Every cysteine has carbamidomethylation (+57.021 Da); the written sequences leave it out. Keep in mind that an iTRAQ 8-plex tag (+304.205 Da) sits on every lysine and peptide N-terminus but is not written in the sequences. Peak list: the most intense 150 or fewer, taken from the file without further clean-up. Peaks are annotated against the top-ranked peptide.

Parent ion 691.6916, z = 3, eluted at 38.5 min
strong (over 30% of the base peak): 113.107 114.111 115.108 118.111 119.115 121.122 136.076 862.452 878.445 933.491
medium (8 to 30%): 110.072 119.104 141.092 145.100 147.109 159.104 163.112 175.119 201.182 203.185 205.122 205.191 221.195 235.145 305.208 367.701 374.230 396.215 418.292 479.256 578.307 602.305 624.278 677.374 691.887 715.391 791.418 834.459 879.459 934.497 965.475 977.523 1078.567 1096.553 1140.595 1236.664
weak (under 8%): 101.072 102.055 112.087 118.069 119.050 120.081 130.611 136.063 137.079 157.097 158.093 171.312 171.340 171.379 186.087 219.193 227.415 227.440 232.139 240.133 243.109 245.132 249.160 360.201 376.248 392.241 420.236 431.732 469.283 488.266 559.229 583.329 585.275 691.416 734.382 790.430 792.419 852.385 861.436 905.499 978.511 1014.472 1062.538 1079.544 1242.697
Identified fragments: 175.119 (y1) | 232.139 (y2) | 360.201 (y3) | 488.266 (y4) | 602.305 (y5) | 715.391 (y6) | 878.445 (y7) | 977.523 (y8) | 1140.595 (y9) | 392.241 (b1) | 578.307 (b3) | 677.374 (b4) | 734.382 (b5) | 791.418 (b6) | 862.452 (b7) | 933.491 (b8) | 1096.553 (b9) | 158.093 (y1-NH3) | 585.275 (y5-NH3) | 861.436 (y7-NH3) | 834.459 (a7) | 905.499 (a8) | 157.097 (internal-VG) | 186.087 (internal-QG) | 243.109 (internal-NQ) | 101.072 (imm Q) | 102.055 (imm E) | 112.087 (imm R-NH3) | 136.076 (imm Y) | 113.107 (tag reporter) | 114.111 (tag reporter) | 115.108 (tag reporter) | 118.111 (tag reporter) | 119.104 (tag reporter) | 119.115 (tag reporter) | 121.122 (tag reporter) | 137.079 (imm Y iso1) | 792.419 (b6 iso1) | 934.497 (b8 iso1)
Candidate peptides:
  SGEVGGAAYVYINQQGR (firm, 99%)
Modified residues: only the fixed ones
Molecular formula: C83[13C]7H141N26[15N]O29
Calculated mass: 2072.0594 Da
Precursor error: -3.1 ppm
Residues whose order the peaks leave open: G2-E3

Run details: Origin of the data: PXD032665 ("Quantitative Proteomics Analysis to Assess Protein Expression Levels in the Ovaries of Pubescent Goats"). The analysed material came from Capra hircus. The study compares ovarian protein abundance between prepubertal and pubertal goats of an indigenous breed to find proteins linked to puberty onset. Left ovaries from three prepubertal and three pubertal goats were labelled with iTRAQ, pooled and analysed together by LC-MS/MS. Recorded for this sample: strain: Anhui white goat; material: ovary; itraq mix: prepubertal and pubertal ovaries. Protease used: trypsin. Instrument: Q Exactive HF.